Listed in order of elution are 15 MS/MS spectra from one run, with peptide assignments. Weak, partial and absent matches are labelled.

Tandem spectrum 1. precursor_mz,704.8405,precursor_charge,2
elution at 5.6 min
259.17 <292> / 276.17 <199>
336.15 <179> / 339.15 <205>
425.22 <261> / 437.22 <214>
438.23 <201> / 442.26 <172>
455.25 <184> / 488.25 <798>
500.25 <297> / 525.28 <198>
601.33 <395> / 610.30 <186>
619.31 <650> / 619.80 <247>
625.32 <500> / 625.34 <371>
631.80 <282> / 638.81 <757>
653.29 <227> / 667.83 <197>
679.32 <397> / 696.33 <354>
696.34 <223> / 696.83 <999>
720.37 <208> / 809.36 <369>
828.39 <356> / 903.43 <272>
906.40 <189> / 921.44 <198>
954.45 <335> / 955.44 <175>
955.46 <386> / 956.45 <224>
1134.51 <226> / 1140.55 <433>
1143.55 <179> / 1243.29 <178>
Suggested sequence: [+57.0215]-NPSVSEHLPDEK, long shot, 30%; another sequence or form, likely, 70%
Annotation:
601.33: y5
954.45: y8
1140.55: y10
619.31: y11^2
921.44: b8
720.37: y6-H2O
610.30: y11-H2O^2
653.29: b6-H2O
903.43: b8-H2O
696.33: parent-NH3^2
955.46: y8 M+1

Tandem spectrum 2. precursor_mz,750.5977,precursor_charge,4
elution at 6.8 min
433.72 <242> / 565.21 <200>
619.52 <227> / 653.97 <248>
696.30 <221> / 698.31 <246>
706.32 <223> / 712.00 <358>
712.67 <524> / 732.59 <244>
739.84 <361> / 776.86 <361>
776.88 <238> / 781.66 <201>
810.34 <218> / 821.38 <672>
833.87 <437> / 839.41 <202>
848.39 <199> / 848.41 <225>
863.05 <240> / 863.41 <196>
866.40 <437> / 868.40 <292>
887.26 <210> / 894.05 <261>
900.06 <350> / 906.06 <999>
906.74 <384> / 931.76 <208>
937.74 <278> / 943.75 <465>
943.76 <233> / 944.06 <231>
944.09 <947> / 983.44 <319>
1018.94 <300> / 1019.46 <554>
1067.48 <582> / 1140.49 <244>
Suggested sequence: [+57.0215]-ILEGDHGSPAGEIDDEDKDKDETETVK, long shot, 25%; ILEGDH[+57.0215]GSPAGEIDDEDKDKDETETVK, long shot, 5%; another sequence or form, likely, 70%
These differ only in where the modification sits.
Annotation, taking the likeliest candidate:
821.38: y7
833.87: y14^2
983.44: y17^2
1067.48: y19^2
712.00: y19^3
863.05: y24^3
906.06: y25^3
943.76: y26^3
866.40: b8
848.39: b8-H2O

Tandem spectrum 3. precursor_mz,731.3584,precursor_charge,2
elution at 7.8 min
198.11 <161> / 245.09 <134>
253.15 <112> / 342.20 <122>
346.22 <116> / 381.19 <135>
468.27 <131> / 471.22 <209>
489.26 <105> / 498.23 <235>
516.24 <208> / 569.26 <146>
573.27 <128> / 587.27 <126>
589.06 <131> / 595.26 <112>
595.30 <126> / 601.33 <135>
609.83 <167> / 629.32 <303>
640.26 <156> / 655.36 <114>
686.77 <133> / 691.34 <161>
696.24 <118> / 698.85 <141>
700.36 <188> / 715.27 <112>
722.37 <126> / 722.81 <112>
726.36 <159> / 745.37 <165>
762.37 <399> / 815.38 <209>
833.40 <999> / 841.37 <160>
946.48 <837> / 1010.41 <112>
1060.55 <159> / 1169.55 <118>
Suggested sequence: AEDSLLAAD[+57.0215]ETAAK, long shot, 20%; AEDSLLAADE[+57.0215]TAAK, long shot, 15%; another sequence or form, likely, 65%
These differ only in where the modification sits.
Annotation, taking the likeliest candidate:
691.34: y6
762.37: y7
833.40: y8
946.48: y9
516.24: b5
629.32: b6
700.36: b7
815.38: y8-H2O
498.23: b5-H2O
722.37: parent-H2O^2

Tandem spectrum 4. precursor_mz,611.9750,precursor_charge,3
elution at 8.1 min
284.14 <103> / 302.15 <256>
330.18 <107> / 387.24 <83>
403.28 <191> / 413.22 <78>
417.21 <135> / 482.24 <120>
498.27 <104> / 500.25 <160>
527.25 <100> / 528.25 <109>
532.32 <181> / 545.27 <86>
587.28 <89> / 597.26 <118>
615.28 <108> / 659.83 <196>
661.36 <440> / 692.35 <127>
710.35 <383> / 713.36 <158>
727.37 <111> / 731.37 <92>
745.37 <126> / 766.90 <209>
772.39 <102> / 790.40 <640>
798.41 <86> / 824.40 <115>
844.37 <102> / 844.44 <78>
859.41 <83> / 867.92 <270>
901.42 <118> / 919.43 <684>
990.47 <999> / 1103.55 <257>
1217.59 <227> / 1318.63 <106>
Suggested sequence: VSDLTTNLAEEEE[+57.0215]KAK, long shot, 25%; VSDLTTNLAEEE[+57.0215]EKAK, long shot, 25%; VSDLTTNLAEEEEK[+57.0215]AK, long shot, 15%; another sequence or form, long shot, 35%
These differ only in where the modification sits.
Annotation, taking the likeliest candidate:
661.36: y5
790.40: y6
919.43: y7
990.47: y8
1103.55: y9
1217.59: y10
1318.63: y11
659.83: y11^2
710.35: y12^2
766.90: y13^2
824.40: y14^2
867.92: y15^2
731.37: b7
844.44: b8
772.39: y6-H2O
901.42: y7-H2O
859.41: y15-NH3^2
713.36: b7-H2O

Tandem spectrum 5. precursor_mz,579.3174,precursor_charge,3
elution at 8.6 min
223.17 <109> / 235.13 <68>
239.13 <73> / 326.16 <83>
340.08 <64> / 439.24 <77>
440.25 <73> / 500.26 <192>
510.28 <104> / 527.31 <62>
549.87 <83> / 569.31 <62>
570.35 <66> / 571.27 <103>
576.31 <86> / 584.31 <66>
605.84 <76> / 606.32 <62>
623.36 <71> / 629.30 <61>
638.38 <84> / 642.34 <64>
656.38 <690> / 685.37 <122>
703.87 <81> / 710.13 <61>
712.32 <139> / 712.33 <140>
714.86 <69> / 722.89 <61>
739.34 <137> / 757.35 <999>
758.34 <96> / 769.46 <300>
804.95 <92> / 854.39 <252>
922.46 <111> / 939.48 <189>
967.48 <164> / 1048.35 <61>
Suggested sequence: [+57.0215]-AELRDDPIISTHLAK, long shot, 25%; AELRDD[+57.0215]PIISTHLAK, long shot, 5%; AELRD[+57.0215]DPIISTHLAK, long shot, 5%; another sequence or form, likely, 65%
These differ only in where the modification sits.
Annotation, taking the likeliest candidate:
656.38: y6
769.46: y7
757.35: b6
854.39: b7
967.48: b8
584.31: b10^2
739.34: b6-H2O

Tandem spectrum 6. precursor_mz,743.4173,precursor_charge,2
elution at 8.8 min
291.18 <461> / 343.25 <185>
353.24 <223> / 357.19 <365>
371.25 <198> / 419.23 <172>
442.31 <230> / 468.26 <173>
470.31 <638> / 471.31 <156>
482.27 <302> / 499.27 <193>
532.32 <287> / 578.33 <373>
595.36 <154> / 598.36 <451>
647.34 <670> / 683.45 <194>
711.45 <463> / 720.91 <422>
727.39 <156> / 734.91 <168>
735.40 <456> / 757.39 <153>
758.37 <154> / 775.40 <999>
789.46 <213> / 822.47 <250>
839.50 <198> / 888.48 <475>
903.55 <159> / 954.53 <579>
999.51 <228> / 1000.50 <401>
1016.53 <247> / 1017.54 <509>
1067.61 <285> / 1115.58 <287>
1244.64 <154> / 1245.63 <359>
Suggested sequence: not identified

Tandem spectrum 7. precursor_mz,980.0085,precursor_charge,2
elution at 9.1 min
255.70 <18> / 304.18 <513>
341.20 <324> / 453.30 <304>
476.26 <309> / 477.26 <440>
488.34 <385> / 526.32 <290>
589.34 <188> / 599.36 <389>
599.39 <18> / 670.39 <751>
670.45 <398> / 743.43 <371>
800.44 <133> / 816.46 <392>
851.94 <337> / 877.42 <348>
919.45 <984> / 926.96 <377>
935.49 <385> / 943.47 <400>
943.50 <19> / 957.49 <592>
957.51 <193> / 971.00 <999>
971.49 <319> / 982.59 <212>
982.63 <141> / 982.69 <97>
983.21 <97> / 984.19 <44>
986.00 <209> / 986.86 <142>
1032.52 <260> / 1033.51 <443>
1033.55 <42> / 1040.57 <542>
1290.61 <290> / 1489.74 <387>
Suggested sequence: no confident match

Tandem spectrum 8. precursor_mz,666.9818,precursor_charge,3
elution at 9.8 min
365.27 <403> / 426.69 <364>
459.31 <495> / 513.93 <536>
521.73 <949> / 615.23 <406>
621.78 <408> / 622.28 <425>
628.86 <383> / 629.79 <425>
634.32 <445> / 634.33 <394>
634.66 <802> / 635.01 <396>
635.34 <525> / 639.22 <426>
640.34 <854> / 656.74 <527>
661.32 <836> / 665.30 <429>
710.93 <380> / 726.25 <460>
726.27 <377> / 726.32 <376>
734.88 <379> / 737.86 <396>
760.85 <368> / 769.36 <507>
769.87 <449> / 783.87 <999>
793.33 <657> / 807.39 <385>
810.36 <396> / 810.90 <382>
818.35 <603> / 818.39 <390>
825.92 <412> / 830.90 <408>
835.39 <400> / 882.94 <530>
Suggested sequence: HLLS[+79.9663]PLSIQHQC[+57.0215]GDSAR, long shot, 25%; another sequence or form, likely, 75%
Annotation:
793.33: y7
629.79: y11^2
818.35: y14^2
726.32: y13-NH3^2
769.36: y14-H3PO4^2
825.92: y15-H3PO4^2
634.32: parent-H3PO4^3
634.66: parent-H3PO4^3 M+1

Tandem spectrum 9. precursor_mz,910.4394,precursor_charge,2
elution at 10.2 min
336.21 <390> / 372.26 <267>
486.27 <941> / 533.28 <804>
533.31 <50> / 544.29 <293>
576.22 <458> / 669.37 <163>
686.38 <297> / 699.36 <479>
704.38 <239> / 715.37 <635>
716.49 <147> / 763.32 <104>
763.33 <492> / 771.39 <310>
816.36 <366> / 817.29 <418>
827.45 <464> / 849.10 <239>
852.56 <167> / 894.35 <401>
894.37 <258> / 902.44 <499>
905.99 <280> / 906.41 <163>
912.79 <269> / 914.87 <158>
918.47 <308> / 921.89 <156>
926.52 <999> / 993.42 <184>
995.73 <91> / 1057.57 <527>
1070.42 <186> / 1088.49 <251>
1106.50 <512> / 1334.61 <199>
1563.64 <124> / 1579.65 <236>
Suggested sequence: KLEDDILVMD[+57.0215]DQNSK, long shot, 20%; KLEDDILVMDD[+57.0215]QNSK, long shot, 15%; another sequence or form, likely, 65%
These differ only in where the modification sits.
Annotation, taking the likeliest candidate:
763.32: y6
894.37: y7
993.42: y8
1106.50: y9
1334.61: y11
827.45: b7
926.52: b8
1057.57: b9
1088.49: y9-H2O

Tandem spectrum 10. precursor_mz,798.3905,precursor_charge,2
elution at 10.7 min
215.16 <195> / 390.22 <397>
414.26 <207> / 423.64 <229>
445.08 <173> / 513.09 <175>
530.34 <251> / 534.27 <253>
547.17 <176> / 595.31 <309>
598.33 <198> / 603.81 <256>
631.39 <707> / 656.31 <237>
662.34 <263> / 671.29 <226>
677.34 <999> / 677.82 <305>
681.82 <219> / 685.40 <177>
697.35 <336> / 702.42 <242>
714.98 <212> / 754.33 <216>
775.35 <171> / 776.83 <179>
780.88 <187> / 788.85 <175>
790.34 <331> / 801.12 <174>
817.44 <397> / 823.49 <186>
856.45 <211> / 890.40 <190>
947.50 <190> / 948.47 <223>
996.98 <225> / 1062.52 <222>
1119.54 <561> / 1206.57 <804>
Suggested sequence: unidentified

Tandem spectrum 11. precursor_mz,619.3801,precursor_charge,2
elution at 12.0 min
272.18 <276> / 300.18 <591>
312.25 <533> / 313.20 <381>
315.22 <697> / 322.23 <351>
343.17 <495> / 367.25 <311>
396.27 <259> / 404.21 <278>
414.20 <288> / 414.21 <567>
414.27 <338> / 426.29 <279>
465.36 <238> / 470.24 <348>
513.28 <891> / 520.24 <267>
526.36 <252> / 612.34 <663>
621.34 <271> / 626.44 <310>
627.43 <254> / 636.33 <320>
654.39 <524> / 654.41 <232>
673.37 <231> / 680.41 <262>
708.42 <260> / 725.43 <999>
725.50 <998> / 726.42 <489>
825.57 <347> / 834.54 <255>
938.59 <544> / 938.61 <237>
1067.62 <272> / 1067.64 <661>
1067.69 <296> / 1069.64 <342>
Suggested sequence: [+57.0215]-IENVVLVVPAK, very likely, 90%
Annotation:
414.27: y4
626.44: y6
725.50: y7
938.61: y9
1067.64: y10
414.20: b3
513.28: b4
612.34: b5
725.43: b6

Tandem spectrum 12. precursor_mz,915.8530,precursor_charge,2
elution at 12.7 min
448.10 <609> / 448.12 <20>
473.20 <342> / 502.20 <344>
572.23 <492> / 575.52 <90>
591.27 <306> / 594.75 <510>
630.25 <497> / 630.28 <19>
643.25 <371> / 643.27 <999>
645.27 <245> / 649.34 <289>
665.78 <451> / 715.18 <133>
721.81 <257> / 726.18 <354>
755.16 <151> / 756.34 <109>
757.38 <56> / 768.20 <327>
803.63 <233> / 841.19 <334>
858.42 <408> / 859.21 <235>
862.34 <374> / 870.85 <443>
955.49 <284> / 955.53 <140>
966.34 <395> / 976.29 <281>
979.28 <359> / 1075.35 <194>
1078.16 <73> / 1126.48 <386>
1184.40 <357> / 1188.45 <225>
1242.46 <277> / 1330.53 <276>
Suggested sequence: APESEELEM[+15.9949]EFEDME, toss-up, 50%; APESEELEMEFEDM[+15.9949]E, long shot, 10%; another sequence or form, toss-up, 40%
These differ only in where the modification sits.
Annotation, taking the likeliest candidate:
1075.35: y8
1188.45: y9
643.25: b6
756.34: b7

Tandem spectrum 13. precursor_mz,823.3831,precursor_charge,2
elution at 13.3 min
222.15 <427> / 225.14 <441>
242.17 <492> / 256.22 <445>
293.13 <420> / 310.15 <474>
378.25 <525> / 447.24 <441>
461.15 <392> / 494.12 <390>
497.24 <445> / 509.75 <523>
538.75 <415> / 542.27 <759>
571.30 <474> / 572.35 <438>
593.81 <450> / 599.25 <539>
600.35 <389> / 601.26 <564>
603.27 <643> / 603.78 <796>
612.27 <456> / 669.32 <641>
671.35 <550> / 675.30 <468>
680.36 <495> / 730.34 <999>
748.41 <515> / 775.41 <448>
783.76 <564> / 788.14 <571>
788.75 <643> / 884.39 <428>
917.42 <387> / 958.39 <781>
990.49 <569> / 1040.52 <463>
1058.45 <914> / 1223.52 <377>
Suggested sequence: SC[+57.0215]VSQGGEAVTFIQY, toss-up, 45%; another sequence or form, toss-up, 55%
Annotation:
1223.52: b12
958.39: b10-NH3
1058.45: b11-H2O

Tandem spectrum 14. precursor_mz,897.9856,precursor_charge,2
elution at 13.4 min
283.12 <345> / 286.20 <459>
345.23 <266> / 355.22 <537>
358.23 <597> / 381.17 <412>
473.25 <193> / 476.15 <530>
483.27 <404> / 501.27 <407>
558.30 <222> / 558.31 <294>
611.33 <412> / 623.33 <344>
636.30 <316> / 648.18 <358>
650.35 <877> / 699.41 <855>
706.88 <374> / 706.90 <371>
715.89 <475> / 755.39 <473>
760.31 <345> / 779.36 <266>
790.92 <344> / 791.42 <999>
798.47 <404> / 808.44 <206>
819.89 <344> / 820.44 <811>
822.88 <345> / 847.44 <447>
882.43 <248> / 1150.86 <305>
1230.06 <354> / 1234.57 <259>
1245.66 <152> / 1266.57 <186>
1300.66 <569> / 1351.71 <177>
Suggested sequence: TLASAGGPDNLVLLD[+57.0215]PGK, long shot, 35%; another sequence or form, likely, 65%
Annotation:
699.41: y6
798.47: y7
1351.71: y13
755.39: y15^2
790.92: y16^2
847.44: y17^2
501.27: b6
558.30: b7

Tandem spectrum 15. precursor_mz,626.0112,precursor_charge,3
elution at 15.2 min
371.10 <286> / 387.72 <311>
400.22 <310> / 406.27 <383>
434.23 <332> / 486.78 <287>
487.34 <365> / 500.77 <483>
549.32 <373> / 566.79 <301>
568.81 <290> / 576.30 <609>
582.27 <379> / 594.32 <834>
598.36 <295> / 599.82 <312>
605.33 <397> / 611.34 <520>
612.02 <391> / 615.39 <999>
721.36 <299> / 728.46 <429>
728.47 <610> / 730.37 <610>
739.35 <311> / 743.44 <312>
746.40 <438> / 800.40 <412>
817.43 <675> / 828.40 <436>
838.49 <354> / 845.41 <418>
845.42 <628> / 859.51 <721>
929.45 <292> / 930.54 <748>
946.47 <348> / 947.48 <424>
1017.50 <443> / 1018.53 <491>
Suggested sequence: unassigned

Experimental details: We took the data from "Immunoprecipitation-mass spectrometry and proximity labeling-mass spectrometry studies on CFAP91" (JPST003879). The biological material was derived from Mus musculus. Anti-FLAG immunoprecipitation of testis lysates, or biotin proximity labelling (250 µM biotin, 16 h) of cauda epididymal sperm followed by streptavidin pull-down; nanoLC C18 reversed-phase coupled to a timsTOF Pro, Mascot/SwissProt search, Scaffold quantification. Experimental condition: method: nanoLC-MS/MS, timsTOF Pro. Proteins were cut into peptides with trypsin.